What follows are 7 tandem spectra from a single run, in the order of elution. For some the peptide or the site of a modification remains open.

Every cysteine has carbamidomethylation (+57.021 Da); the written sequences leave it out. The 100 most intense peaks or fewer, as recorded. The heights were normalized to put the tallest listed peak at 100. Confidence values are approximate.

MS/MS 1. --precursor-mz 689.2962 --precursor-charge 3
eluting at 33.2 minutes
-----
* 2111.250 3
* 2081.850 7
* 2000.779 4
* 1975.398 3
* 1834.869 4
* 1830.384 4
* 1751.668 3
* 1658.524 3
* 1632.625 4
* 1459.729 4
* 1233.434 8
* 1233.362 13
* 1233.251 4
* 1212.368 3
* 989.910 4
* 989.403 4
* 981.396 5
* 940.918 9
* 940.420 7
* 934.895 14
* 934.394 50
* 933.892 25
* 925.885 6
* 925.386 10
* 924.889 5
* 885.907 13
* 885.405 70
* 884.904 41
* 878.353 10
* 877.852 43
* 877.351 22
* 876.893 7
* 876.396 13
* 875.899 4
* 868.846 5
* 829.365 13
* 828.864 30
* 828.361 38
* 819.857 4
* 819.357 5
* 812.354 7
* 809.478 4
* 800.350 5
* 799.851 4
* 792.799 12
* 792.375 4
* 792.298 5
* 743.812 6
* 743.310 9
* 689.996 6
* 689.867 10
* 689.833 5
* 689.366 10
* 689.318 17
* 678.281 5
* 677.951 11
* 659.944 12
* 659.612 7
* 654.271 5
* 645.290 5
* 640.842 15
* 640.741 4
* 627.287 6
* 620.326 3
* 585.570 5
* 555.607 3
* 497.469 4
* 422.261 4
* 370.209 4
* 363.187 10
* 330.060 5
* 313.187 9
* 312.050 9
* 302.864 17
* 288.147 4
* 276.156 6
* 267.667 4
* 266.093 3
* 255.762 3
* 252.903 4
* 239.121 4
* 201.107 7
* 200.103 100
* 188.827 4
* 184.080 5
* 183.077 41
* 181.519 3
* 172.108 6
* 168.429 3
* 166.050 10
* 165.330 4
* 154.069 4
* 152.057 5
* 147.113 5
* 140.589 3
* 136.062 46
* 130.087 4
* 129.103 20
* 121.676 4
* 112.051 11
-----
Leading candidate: AQLGINEDHS[+79.9663]EGDEKSEK
Estimated confidence: 99%
Alternatives: none found
Peak identities:
mz,ion
129.103,y1-H2O
130.087,y1-NH3
147.113,y1
172.108,a2
183.077,b2-NH3
184.080,b2-NH3 M+1
200.103,b2
201.107,b2 M+1
276.156,y2
313.187,b3
363.187,y3
370.209,b4
620.326,y5
743.310,y13-H3PO4 2+
743.812,y13-H3PO4 2+ M+1
792.298,y13 2+
792.375,y7
799.851,y14-H3PO4 2+
800.350,y14-H3PO4 2+ M+1
828.361,y15-H3PO4 2+
828.864,y15-H3PO4 2+ M+1
829.365,y15-H3PO4 2+ M+2
868.846,y15-NH3 2+
877.351,y15 2+
877.852,y15 2+ M+1
878.353,y15 2+ M+2
884.904,y16-H3PO4 2+
885.405,y16-H3PO4 2+ M+1
885.907,y16-H3PO4 2+ M+2
924.889,y16-H2O 2+
925.386,y16-NH3 2+
925.885,y16-NH3 2+ M+1
933.892,y16 2+
934.394,y16 2+ M+1
934.895,y16 2+ M+2
989.403,y17-NH3 2+
989.910,y17-NH3 2+ M+1

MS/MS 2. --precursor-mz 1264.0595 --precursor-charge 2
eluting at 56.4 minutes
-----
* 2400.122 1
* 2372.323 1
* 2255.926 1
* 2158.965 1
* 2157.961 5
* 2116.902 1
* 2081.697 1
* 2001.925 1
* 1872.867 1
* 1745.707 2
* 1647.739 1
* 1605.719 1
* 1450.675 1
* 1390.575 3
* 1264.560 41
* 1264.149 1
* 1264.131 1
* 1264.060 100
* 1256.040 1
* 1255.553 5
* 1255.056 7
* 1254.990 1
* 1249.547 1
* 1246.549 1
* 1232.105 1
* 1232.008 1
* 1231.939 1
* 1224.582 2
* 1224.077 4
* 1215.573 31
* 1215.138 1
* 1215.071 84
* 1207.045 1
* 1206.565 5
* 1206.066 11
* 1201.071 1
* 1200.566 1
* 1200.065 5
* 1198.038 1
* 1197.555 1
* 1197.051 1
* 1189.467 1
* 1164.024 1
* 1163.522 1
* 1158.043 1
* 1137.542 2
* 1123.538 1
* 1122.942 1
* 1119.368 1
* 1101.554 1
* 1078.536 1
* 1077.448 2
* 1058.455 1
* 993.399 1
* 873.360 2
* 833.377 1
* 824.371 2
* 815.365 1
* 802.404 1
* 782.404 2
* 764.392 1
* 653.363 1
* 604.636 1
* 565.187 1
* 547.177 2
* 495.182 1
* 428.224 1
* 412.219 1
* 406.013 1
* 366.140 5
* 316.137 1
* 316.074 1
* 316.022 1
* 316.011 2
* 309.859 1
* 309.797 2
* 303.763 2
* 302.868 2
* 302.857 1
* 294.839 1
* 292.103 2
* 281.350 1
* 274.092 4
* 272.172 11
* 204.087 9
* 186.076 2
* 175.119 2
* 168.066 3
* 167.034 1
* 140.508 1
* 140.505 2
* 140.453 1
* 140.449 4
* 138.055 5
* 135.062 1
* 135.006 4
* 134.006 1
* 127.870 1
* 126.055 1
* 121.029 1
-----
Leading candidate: GGSPIIQEPEEPSEHREESS[+79.9663]PR
Estimated confidence: 80%
Alternatives: GGSPIIQEPEEPSEHREES[+79.9663]SPR, probability 5%
Same sequence; the site is what is uncertain.
Peak identities (best match):
mz,ion
175.119,y1
272.172,y2
412.219,b5
428.224,y4-H3PO4
653.363,b7
764.392,b8-H2O
782.404,b8
824.371,y14-H3PO4 2+
873.360,y14 2+
993.399,y16-NH3 2+
1058.455,y17 2+
1077.448,y8
1137.542,b11
1158.043,y20-H3PO4 2+
1163.522,y19 2+
1164.024,y19 2+ M+1
1189.467,y9-NH3
1198.038,y20-H2O 2+
1207.045,y20 2+
1215.071,precursor-H3PO4 2+
1215.573,precursor-H3PO4 2+ M+1
1255.056,precursor-H2O 2+
1255.553,precursor-H2O 2+ M+1
1264.060,precursor 2+
1264.560,precursor 2+ M+1
1390.575,y11
1450.675,b14
1647.739,y14-H3PO4
1745.707,y14
1872.867,b17
2001.925,b18
2157.961,b20-H3PO4
2158.965,b20-H3PO4 M+1

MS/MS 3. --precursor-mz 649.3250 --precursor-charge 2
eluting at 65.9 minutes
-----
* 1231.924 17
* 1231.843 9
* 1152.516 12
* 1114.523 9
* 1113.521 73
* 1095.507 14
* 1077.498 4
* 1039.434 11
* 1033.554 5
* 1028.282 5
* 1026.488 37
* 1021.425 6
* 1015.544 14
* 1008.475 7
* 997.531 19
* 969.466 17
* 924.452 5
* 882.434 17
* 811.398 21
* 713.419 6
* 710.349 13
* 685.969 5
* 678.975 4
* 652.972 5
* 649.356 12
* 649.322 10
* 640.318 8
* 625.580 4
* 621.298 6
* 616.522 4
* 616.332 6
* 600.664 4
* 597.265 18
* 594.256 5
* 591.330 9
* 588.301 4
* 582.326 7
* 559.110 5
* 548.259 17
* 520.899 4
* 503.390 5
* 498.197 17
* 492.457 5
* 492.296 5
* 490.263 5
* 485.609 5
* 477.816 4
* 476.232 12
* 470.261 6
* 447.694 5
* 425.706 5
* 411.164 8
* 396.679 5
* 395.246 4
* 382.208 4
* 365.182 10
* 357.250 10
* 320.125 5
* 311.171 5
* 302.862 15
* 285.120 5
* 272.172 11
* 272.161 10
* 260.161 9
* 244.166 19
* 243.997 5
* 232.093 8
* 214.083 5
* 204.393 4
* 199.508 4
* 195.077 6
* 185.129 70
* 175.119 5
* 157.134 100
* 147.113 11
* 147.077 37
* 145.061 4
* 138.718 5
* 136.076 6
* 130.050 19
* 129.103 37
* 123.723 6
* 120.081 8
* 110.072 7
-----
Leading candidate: ALSGSATLVSS[+79.9663]PK
Estimated confidence: 98%
Alternatives: none found
Peak identities:
mz,ion
129.103,y1-H2O
145.061,SG internal
147.113,y1
157.134,a2
185.129,b2
214.083,SGS-H2O internal
232.093,SGS internal
244.166,y2
272.161,b3
311.171,b4-H2O
411.164,y3
476.232,y9-H2O 2+
498.197,y4
548.259,y11-H2O 2+
588.301,b7
597.265,y5
640.318,precursor-H2O 2+
649.322,precursor 2+
710.349,y6
713.419,y7-H3PO4
811.398,y7
882.434,y8
969.466,y9
1008.475,y10-H2O
1015.544,y11-H3PO4
1026.488,y10
1095.507,y11-H2O
1113.521,y11
1114.523,y11 M+1

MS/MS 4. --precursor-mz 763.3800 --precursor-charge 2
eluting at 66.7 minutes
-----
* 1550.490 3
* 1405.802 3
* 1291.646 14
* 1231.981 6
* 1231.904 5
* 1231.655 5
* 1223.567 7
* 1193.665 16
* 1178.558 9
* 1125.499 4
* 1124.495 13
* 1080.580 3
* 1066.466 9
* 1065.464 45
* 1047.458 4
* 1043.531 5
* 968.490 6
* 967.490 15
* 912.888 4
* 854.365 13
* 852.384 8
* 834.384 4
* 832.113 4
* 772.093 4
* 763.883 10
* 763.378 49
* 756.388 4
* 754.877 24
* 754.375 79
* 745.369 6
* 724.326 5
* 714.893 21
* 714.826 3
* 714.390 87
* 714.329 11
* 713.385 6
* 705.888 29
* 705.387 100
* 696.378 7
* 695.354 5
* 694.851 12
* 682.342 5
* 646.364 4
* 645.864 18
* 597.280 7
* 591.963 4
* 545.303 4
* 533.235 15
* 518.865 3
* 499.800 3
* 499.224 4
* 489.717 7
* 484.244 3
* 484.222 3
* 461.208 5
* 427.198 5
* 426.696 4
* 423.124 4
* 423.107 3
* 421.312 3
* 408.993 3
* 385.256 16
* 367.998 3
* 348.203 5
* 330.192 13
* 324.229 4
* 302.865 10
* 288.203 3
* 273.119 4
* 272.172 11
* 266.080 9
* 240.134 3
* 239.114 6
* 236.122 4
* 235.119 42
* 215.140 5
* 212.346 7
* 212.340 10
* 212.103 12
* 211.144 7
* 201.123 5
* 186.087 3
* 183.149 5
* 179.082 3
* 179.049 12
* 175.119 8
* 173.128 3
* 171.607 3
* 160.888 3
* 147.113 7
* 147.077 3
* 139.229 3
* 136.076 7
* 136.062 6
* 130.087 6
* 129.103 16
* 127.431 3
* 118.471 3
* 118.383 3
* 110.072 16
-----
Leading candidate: HPLLSSGGPQS[+79.9663]PLR
Estimated confidence: 95%
Alternatives: none found
Peak identities:
mz,ion
110.072,immonium H
173.128,LS-CO internal
175.119,y1
183.149,PL-CO internal
201.123,LS internal
211.144,PL internal
212.103,GGP internal
235.119,b2
236.122,b2 M+1
288.203,y2
324.229,PLL internal
330.192,b3-H2O
348.203,b3
385.256,y3
533.235,y10 2+
645.864,y13-H3PO4 2+
646.364,y13-H3PO4 2+ M+1
694.851,y13 2+
695.354,y13 2+ M+1
714.390,precursor-H3PO4 2+
714.893,precursor-H3PO4 2+ M+1
754.375,precursor-H2O 2+
754.877,precursor-H2O 2+ M+1
763.378,precursor 2+
763.883,precursor 2+ M+1
834.384,y7
967.490,y10-H3PO4
968.490,y10-H3PO4 M+1
1043.531,b11-H3PO4
1047.458,y10-H2O
1065.464,y10
1066.466,y10 M+1
1080.580,y11-H3PO4
1178.558,y11
1193.665,y12-H3PO4
1291.646,y12

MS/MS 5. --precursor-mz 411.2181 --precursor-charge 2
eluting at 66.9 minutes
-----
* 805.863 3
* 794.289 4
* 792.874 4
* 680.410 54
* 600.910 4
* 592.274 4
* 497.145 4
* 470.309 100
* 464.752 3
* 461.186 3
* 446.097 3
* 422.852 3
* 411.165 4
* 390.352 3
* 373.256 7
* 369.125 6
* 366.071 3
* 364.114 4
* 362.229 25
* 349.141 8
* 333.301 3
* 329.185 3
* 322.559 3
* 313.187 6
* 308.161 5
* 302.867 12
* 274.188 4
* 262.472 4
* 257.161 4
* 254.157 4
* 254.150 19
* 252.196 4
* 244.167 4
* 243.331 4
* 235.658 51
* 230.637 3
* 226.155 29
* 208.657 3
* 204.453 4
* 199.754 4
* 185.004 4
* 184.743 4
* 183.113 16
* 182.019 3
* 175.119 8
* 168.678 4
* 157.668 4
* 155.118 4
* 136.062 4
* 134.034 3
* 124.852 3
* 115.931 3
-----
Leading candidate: AS[+79.9663]LPVVR
Estimated confidence: 95%
Alternatives: none found
Peak identities:
mz,ion
175.119,y1
235.658,y4 2+
254.150,b3-H3PO4
257.161,y2-NH3
274.188,y2
362.229,precursor-H3PO4 2+
373.256,y3
470.309,y4

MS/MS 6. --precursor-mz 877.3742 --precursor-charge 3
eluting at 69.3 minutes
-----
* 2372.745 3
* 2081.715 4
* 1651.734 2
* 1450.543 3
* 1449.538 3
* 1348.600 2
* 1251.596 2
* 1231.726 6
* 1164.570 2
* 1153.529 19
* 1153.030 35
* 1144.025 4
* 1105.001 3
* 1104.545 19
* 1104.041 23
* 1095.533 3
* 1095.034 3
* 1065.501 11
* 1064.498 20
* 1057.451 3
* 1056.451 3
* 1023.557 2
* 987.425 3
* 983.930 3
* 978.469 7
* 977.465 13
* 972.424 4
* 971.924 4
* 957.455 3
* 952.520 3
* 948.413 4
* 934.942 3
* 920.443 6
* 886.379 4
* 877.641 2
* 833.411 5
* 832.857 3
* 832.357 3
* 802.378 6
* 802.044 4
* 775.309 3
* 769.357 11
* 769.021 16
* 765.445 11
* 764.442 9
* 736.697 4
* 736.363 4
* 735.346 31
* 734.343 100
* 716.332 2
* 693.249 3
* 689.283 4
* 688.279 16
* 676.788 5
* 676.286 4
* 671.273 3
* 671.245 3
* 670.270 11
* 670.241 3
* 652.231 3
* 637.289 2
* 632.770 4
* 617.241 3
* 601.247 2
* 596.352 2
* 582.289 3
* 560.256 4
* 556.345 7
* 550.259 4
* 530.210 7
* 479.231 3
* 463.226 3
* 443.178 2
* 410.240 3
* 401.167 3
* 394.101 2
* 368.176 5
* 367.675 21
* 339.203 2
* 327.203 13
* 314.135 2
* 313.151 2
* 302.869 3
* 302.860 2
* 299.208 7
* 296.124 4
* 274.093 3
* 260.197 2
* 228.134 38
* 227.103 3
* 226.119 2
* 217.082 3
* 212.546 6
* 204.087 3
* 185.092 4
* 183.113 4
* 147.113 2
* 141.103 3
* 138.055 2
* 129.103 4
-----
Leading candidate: SPSEESAPTTS[+79.9663]PESVSGSVPSSGSSGR
Estimated confidence: 80%
Alternatives: SPSEESAPTTSPES[+79.9663]VSGSVPSSGSSGR, probability 15%
Same sequence; the site is what is uncertain.
Peak identities (best match):
mz,ion
185.092,b2
217.082,SE internal
227.103,PE internal
296.124,PSE-H2O internal
314.135,PSE internal
367.675,y8 2+
368.176,y8 2+ M+1
394.101,S[+79.9663]PE internal
401.167,b4
443.178,PSEE internal
463.226,y5
530.210,b5
550.259,y6
582.289,y13 2+
601.247,PSEESA internal
617.241,b6
637.289,y7
670.270,b7-H2O
671.273,b7-H2O M+1
688.279,b7
689.283,b7 M+1
693.249,PTTS[+79.9663]PE internal
716.332,y8-H2O
734.343,y8
735.346,y8 M+1
833.411,y9
886.379,b9
920.443,y10
971.924,y20 2+
972.424,y20 2+ M+1
977.465,y11
978.469,y11 M+1
987.425,b10
1056.451,b11-H3PO4
1057.451,b11-H3PO4 M+1
1064.498,y12
1065.501,y12 M+1
1449.538,b14-H2O
1450.543,b14-H2O M+1

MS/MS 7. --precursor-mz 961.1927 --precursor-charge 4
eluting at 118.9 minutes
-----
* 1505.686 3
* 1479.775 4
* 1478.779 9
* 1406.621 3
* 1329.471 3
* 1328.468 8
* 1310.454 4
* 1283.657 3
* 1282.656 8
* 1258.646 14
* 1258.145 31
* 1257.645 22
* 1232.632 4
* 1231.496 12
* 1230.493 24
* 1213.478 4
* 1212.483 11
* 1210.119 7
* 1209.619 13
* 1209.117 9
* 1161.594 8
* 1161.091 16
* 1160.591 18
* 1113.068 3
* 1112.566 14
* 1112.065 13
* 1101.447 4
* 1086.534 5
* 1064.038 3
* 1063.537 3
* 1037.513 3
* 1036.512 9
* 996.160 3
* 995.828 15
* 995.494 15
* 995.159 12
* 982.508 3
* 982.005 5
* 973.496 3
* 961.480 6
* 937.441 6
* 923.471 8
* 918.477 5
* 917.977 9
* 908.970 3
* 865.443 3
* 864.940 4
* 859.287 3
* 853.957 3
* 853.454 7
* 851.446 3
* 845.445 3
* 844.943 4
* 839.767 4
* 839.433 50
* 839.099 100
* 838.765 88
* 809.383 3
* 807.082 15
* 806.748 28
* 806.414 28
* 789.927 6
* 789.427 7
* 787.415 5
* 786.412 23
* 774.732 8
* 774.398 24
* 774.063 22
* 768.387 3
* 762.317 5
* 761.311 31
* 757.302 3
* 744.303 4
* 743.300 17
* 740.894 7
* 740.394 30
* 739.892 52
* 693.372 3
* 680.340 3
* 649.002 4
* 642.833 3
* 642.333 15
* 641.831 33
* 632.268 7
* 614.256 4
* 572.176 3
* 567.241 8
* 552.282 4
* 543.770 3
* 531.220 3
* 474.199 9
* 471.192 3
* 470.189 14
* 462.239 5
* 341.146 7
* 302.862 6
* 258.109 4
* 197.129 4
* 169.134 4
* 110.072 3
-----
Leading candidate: AS[+79.9663]FGEGTEPDQEPPPPYQEQVPVPVYHPTPSQTR
Estimated confidence: 98%
Alternatives: none found
Peak identities:
mz,ion
110.072,immonium H
169.134,VP-CO internal
197.129,VP internal
258.109,QE internal
341.146,PDQ internal
462.239,y8 2+
470.189,EPDQ internal
471.192,EPDQ internal M+1
474.199,b5-H3PO4
531.220,b6-H3PO4
543.770,y9 2+
552.282,PPPPY internal
567.241,PDQEP internal
572.176,b5
632.268,b7-H3PO4
641.831,y11 2+
642.333,y11 2+ M+1
642.833,y11 2+ M+2
680.340,PPPPYQ internal
693.372,PVPVYH internal
739.892,y13 2+
740.394,y13 2+ M+1
740.894,y13 2+ M+2
761.311,b8-H3PO4
762.317,b8-H3PO4 M+1
774.063,y20 3+
774.398,y20 3+ M+1
774.732,y20 3+ M+2
786.412,y7
787.415,y7 M+1
789.427,y14 2+
789.927,y14 2+ M+1
806.414,y21 3+
806.748,y21 3+ M+1
807.082,y21 3+ M+2
838.765,y22 3+
839.099,y22 3+ M+1
839.433,y22 3+ M+2
839.767,y22 3+ M+3
844.943,y15-NH3 2+
845.445,y15-NH3 2+ M+1
853.454,y15 2+
853.957,y15 2+ M+1
859.287,b8
908.970,y16-H2O 2+
917.977,y16 2+
918.477,y16 2+ M+1
923.471,y8
973.496,y17-NH3 2+
982.005,y17 2+
982.508,y17 2+ M+1
995.159,y26 3+
995.494,y26 3+ M+1
995.828,y26 3+ M+2
996.160,y26 3+ M+3
1063.537,y18 2+
1064.038,y18 2+ M+1
1086.534,y9
1101.447,b11-H3PO4
1112.065,y19 2+
1112.566,y19 2+ M+1
1113.068,y19 2+ M+2
1160.591,y20 2+
1161.091,y20 2+ M+1
1161.594,y20 2+ M+2
1209.117,y21 2+
1209.619,y21 2+ M+1
1210.119,y21 2+ M+2
1230.493,b12-H3PO4
1231.496,b12-H3PO4 M+1
1257.645,y22 2+
1258.145,y22 2+ M+1
1258.646,y22 2+ M+2
1282.656,y11
1283.657,y11 M+1
1310.454,b12-H2O
1328.468,b12
1329.471,b12 M+1
1478.779,y13
1479.775,y13 M+1

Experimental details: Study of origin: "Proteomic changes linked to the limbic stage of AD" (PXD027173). Species of origin: Homo sapiens. Postmortem brain regions affected in the limbic stage of Alzheimer's disease (Braak III-IV) were compared with control brains by global proteomics, acetylation stoichiometry and phosphoproteomics. The regions are total hippocampus, CA1, entorhinal cortex and perirhinal cortex. Only 7 runs are deposited here, all from Alzheimer's disease tissue, mostly phosphoproteome runs. Sample conditions: material: brain tissue, entorhinal cortex; clinical group: Alzheimer's disease (Braak stage III-IV); extract: Fe(III)-IMAC phosphopeptide enrichment. Protein digestion was performed with trypsin. Mass spectrometer: Q Exactive HF. Fragmentation method: HCD.